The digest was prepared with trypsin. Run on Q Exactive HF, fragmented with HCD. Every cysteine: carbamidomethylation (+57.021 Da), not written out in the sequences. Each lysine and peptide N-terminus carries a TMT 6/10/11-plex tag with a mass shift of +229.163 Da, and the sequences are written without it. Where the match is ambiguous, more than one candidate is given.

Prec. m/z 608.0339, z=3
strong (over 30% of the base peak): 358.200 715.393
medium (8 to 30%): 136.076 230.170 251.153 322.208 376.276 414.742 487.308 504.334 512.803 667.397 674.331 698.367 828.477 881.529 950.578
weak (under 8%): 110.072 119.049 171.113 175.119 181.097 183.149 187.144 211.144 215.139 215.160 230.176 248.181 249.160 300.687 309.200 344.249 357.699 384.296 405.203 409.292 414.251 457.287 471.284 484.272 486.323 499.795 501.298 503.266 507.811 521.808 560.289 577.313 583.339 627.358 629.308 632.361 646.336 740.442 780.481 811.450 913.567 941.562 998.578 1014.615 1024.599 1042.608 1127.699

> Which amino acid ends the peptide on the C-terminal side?
Residue: lysine (K).

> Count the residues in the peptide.
The peptide has 11 residues.

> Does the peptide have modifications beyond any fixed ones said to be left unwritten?
No, nothing to report.

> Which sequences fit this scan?
1. RDVDIITLYQK 0.99

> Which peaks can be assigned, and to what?
358.200 [b4 2+], 715.393 [b4], 376.276 [y1], 667.397 [y3], 230.170 [intact tag], 504.334 [y2], 136.076 [Y immonium], 512.803 [b7-H2O 2+], 828.477 [b5], 251.153 [b2 2+], 698.367 [b4-NH3], 414.742 [b5 2+], 487.308 [y2-NH3], 881.529 [y5], 471.284 [b6 2+], 187.144 [int. IT-CO], 780.481 [y4], 1024.599 [b7-H2O], 811.450 [b5-NH3], 521.808 [b7 2+], 941.562 [b6], 913.567 [a6], 486.323 [y2-H2O], 1014.615 [a7], 484.272 [b2-NH3], 501.298 [b2], 215.139 [int. IT], 1042.608 [b7], 300.687 [b3 2+], 583.339 [b3-NH3]

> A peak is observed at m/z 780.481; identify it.
That peak, m/z 780.481, is y4: the last 4 residues (LYQK), charge 1+.

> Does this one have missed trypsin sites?
Yes, 1: after R1.

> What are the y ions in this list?
y1, y2, y3, y4 and y5.